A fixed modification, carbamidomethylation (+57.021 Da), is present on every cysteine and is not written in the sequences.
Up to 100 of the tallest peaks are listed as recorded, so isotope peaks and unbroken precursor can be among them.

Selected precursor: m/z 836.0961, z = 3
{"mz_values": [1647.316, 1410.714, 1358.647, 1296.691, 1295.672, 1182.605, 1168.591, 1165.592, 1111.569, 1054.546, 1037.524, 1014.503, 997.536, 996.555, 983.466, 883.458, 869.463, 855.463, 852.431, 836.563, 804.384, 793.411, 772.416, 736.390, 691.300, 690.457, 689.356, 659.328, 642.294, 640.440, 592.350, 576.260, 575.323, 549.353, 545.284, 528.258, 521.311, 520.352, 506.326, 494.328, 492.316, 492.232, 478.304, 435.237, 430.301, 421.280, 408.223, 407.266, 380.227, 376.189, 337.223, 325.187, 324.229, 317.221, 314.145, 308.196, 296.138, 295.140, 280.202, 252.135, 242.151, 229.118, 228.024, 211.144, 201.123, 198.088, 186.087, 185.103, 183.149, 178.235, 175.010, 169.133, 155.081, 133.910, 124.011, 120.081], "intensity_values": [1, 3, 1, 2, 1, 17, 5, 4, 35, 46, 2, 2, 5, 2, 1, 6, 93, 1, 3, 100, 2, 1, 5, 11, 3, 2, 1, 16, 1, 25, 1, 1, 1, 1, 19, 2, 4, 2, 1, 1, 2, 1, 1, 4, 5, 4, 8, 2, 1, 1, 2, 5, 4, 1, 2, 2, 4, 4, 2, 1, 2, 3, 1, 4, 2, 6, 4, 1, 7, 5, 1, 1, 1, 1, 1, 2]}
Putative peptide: (+43.01)-GPPILAEDFLDIQGQPINPWSR
Est. probability: 0.85
Other contenders: none in contention
Modified residues: carbamylation on the N-terminus | Molecular formula: C114H172N30O34 | Monoisotopic mass: 2505.2652 Da | Precursor error: +0.5 ppm | Intensity explained: 55% | Order taken from the database: G1-P2, E7-L10, P19-R22
Annotation:
| m/z | ion |
|---|---|
| 869.463 | y7 |
| 1054.546 | y9 |
| 545.284 | y4 |
| 1182.605 | y10 |
| 659.328 | y5 |
| 408.223 | b4 |
| 183.149 | int(PI-CO) |
| 198.088 | b2 |
| 772.416 | y6 |
| 325.187 | int(PIN) |
| 997.536 | y8 |
| 435.237 | y7^2+ |
| 211.144 | int(PI) |
| 521.311 | b5 |
| 421.280 | int(PPIL) |
| 295.140 | b3 |
| 186.087 | int(QG) |
| 1165.592 | y10-NH3 |
| 324.229 | int(PIL) |
| 1410.714 | y12 |
| 229.118 | int(LD) |
| 852.431 | y7-NH3 |
| 528.258 | y4-NH3 |
| 120.081 | Imm-F |
| 201.123 | int(LD-CO) |
| 1037.524 | y9-NH3 |
| 492.316 | int(PPILA) |
| 242.151 | int(IQ) |
| 308.196 | int(PPI) |
| 314.145 | int(QGQ) |
| 592.350 | b6 |
| 380.227 | a4 |
| 376.189 | int(DFL) |
| 642.294 | y5-NH3 |
| 1295.672 | y11 |

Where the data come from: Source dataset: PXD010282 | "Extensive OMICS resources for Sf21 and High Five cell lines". Organisms in this study: Spodoptera frugiperda and Trichoplusia ni. Conditions of this sample: strain: High Five; material: cells; extract: tryptic peptides, high pH reversed-phase prefractionated; method: MaxQuant Andromeda peak list, HCD FTMS. Digestion was done with trypsin. The peak lists were processed by MaxQuant, which moves fragments of known charge to their 1+ m/z.